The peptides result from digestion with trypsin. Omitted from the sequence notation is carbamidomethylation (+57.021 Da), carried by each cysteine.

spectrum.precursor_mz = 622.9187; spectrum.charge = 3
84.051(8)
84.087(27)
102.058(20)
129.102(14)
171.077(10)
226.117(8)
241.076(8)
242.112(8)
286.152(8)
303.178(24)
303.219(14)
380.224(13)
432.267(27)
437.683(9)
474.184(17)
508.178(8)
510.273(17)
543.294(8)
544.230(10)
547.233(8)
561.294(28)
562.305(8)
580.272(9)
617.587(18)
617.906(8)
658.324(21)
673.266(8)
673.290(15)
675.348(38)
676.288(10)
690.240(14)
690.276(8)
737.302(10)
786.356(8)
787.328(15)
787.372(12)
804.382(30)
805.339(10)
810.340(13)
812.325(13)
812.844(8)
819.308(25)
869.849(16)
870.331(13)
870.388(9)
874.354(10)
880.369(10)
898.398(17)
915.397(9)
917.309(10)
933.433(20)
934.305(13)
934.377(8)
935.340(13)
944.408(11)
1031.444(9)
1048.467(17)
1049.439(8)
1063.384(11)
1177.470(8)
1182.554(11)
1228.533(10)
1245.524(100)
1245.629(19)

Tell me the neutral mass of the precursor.
Mass (neutral) 1865.734 Da, computed as (m/z − 1.00728) × 3.

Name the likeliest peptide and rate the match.
KDDDSEEDEENEERK
Reliability: confident

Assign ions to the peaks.
303.219 y2, 432.267 y3, 561.294 y4, 675.348 y5, 804.382 y6, 933.433 y7, 1048.467 y8, 812.325 y13++, 869.849 y14++, 474.184 b4, 690.276 b6, 819.308 b7, 1063.384 b9, 129.102 y1-H2O, 543.294 y4-H2O, 658.324 y5-NH3, 787.372 y6-NH3, 1031.444 y8-NH3, 226.117 b2-H2O, 171.077 b3-H2O++, 917.309 b8-NH3